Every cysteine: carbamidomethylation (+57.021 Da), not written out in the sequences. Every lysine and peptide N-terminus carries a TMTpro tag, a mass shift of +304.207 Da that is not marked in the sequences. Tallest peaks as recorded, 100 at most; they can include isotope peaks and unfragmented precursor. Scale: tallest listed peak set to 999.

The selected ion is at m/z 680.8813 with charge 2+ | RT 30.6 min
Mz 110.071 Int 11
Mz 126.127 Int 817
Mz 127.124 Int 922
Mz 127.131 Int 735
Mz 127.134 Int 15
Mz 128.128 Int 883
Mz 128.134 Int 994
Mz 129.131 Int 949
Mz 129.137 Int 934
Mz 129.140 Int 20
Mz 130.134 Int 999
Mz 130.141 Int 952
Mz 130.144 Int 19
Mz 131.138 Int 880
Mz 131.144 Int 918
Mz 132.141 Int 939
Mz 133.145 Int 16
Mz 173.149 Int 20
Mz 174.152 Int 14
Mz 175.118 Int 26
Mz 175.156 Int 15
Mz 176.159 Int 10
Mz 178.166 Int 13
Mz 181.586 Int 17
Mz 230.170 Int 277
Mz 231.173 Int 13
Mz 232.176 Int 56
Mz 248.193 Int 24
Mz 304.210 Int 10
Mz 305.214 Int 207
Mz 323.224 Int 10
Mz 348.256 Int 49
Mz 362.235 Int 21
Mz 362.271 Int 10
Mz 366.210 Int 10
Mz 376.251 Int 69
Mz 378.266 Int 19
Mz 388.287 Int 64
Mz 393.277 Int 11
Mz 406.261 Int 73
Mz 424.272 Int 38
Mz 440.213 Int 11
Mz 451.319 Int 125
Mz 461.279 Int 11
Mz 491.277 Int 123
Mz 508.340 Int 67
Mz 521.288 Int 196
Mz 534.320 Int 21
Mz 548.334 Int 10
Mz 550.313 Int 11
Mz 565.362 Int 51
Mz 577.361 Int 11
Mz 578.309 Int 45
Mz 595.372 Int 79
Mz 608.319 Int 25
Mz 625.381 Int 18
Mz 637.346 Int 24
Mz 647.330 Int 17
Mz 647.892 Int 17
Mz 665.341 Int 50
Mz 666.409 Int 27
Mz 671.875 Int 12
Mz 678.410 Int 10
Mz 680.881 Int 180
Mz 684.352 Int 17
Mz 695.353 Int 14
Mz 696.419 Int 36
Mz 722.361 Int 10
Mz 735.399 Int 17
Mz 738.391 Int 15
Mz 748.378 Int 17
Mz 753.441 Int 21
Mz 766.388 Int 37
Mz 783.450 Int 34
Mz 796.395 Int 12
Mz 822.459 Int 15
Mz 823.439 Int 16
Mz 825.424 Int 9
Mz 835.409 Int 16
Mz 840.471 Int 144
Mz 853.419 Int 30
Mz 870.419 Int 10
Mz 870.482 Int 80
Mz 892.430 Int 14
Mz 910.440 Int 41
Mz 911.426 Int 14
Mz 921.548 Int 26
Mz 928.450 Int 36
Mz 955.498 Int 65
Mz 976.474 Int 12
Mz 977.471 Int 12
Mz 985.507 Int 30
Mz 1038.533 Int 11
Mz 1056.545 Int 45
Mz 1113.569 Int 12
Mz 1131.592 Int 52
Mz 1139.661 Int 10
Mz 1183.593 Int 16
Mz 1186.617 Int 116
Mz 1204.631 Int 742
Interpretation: ADSSTSGK
Chance of being right: 99%
Modified residues: only the fixed ones | Calculated monoisotopic mass: 1359.7491 Da | Precursor error: -0.8 ppm | Share of listed intensity explained: 83% | Bond coverage: 7 of 7 | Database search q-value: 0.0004 | Protein match: B-TFIID TATA-box binding protein associated factor 1 (Btaf1, E9QAE3)
Peak annotations: 126.13 -> reporter ion, 127.12 -> reporter ion, 127.13 -> reporter ion, 127.13 -> reporter ion, 128.13 -> reporter ion, 128.13 -> reporter ion, 129.13 -> reporter ion, 129.14 -> reporter ion, 129.14 -> reporter ion, 130.13 -> reporter ion, 130.14 -> reporter ion, 130.14 -> reporter ion, 131.14 -> reporter ion, 131.14 -> reporter ion, 132.14 -> reporter ion, 133.15 -> reporter ion, 305.21 -> intact tag, 348.26 -> a1, 376.25 -> b1, 451.32 -> y1, 491.28 -> b2, 508.34 -> y2, 550.31 -> a3, 577.36 -> y3-H2O, 578.31 -> b3, 595.37 -> y3, 637.35 -> a4, 647.33 -> b4-H2O, 665.34 -> b4, 671.88 -> prec-H2O++, 678.41 -> y4-H2O, 680.88 -> prec++, 696.42 -> y4, 738.39 -> a5, 748.38 -> b5-H2O, 766.39 -> b5, 783.45 -> y5, 825.42 -> a6, 835.41 -> b6-H2O, 853.42 -> b6, 870.48 -> y6, 892.43 -> b7-H2O, 910.44 -> b7, 985.51 -> y7

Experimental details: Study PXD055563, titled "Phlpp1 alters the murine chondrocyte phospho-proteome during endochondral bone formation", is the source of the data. The sample was prepared from Mus musculus. Digest: trypsin. Instrument of acquisition: Orbitrap Fusion Lumos.